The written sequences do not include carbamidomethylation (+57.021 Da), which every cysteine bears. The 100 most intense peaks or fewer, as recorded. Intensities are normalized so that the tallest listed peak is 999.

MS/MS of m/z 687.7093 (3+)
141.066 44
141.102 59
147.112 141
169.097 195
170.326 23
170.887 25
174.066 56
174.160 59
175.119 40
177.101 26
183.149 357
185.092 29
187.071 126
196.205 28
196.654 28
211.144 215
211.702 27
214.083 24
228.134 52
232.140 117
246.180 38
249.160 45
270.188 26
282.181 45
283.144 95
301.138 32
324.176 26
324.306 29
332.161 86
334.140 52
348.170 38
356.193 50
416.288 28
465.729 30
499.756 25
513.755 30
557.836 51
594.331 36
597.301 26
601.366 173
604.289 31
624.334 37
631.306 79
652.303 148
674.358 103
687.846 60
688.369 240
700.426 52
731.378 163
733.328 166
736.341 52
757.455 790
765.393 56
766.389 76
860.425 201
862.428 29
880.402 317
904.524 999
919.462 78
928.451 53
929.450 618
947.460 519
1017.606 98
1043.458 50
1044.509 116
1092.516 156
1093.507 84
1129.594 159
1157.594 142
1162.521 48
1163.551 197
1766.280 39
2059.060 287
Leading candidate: LRQEFGESPIFGVNAGLVK
ID confidence: firm
PTMs: none; Error: +0.3 ppm; Bond coverage: 13 of 18; Organism: Caenorhabditis elegans
Assignments:
- y1, 147.11
- internal PI-28, 183.15
- internal SP, 185.09
- internal GE, 187.07
- internal PI, 211.14
- y2, 246.18
- b2, 270.19
- internal EFG, 334.14
- internal NAGL, 356.19
- y4, 416.29
- b9-18^2, 513.76
- y11^2, 557.84
- y6, 601.37
- b5, 674.36
- y7, 700.43
- b6, 731.38
- y8, 757.46
- b7, 860.43
- y9, 904.52
- a8, 919.46
- b8-18, 929.45
- b8, 947.46
- y10, 1017.61
- b9, 1044.51
- a10, 1129.59
- b10, 1157.59

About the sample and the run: The sample material stems from Caenorhabditis elegans. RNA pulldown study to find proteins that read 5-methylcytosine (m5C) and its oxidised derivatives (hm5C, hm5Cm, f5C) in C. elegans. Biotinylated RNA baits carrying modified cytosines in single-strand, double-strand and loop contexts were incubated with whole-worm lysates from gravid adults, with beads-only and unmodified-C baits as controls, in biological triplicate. Sample conditions: material: whole worm lysate, RNA bait pulldown; time: gravid adult; medium: NGM plates with E. coli HB101. Digestion enzyme: trypsin. The measurements were made on Q Exactive. Fragment m/z values are singly charged equivalents where a charge could be assigned, and as recorded otherwise.